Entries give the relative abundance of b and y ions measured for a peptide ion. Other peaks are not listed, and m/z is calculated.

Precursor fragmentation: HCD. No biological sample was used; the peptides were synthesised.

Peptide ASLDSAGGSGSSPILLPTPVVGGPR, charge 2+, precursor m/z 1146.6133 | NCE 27
272.172/0.02 y2+
329.193/0.02 y3+
386.215/0.12 y4+
387.187/0.01 b4+
474.219/0.02 b5+
485.283/0.06 y5+
545.257/0.03 b6+
602.278/0.02 b7+
659.299/0.02 b8+
681.404/0.15 y7+
746.332/0.04 b9+
782.452/0.02 y8+
803.353/0.02 b10+
874.489/0.02 y19++
879.505/1.00 y9+
890.385/0.04 b11+
977.417/0.07 b12+
992.589/0.29 y10+
1105.673/0.13 y11+
1187.554/0.04 b14+
1218.757/0.01 y12+
1300.638/0.05 b15+
1315.810/0.26 y13+
1402.842/0.07 y14+
1413.722/0.07 b16+
1489.874/0.03 y15+
1546.895/0.05 y16+
1633.927/0.03 y17+
1690.949/0.02 y18+
1747.970/0.04 y19+

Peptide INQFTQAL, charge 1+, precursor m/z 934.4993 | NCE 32
132.102/0.06 y1+
228.134/0.34 b2+
331.198/0.07 y3+
356.193/1.00 b3+
432.245/0.08 y4+
503.261/0.23 b4+
579.314/0.04 y5+
604.309/0.13 b5+
732.367/0.07 b6+
803.405/0.10 b7+

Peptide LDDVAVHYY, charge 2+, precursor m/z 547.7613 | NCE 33
182.081/0.08 y1+
229.118/0.51 b2+
344.145/0.68 b3+
345.145/0.21 y2+
482.203/1.00 y3+
514.251/0.03 b5+
581.272/0.15 y4+
613.319/0.01 b6+
652.309/0.33 y5+
750.378/0.02 b7+
751.377/0.14 y6+
866.404/0.25 y7+
981.431/0.24 y8+

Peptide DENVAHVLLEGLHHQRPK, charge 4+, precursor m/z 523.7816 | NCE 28
244.166/0.02 y2+
245.077/0.25 b2+
333.196/0.04 y5++
333.646/0.02 b6++
359.120/0.07 b3+
383.180/0.01 b7++
400.267/0.01 y3+
401.725/0.04 y6++
405.563/0.02 y10+++
458.188/0.01 b4+
458.267/0.01 y7++
486.778/0.13 y8++
521.967/0.17 y13+++
528.325/0.04 y4+
545.646/0.40 y14+++
551.299/0.18 y9++
578.669/0.22 y15+++
607.841/0.31 y10++
616.683/1.00 y16+++
659.697/0.05 y17+++
664.383/0.26 y11++
665.384/0.12 y5+
666.284/0.02 b6+
713.917/0.21 y12++
765.353/0.03 b7+
782.447/0.10 y13++
802.443/0.01 y6+
817.966/0.14 y14++
878.437/0.01 b8+

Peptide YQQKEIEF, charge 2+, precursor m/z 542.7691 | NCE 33
166.086/1.00 y1+
292.129/0.57 b2+
339.166/0.18 b5++
420.188/0.24 b3+
548.283/0.10 b4+
665.350/0.27 y5+
677.325/0.58 b5+
790.409/0.26 b6+
793.409/0.22 y6+
919.452/0.12 b7+

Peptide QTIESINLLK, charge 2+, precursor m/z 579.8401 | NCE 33
147.113/0.38 y1+
230.114/0.20 b2+
260.197/0.34 y2+
343.198/0.03 b3+
373.281/0.15 y3+
465.287/0.01 y8++
487.324/0.33 y4+
600.408/0.21 y5+
687.440/0.86 y6+
786.399/0.02 b7+
816.483/1.00 y7+
929.567/0.50 y8+
1012.567/0.03 b9+
1030.614/0.11 y9+

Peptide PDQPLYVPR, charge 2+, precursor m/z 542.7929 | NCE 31
175.119/0.02 y1+
213.087/0.22 b2+
272.172/0.13 y2+
341.146/0.30 b3+
371.240/0.10 y3+
372.724/0.05 y6++
438.198/0.02 b4+
534.303/0.15 y4+
551.282/0.01 b5+
647.388/0.10 y5+
744.440/1.00 y6+
872.499/0.13 y7+
987.526/0.17 y8+

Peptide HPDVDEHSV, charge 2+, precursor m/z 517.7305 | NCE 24
205.118/0.19 y2+
235.119/0.37 b2+
342.177/0.09 y3+
350.146/0.03 b3+
415.675/0.63 b7++
449.201/0.83 y8++
459.191/1.00 b8++
471.220/0.28 y4+
564.241/0.29 b5+
586.247/0.03 y5+
685.315/0.07 y6+
693.284/0.28 b6+
800.342/0.27 y7+
830.343/0.17 b7+
897.395/0.89 y8+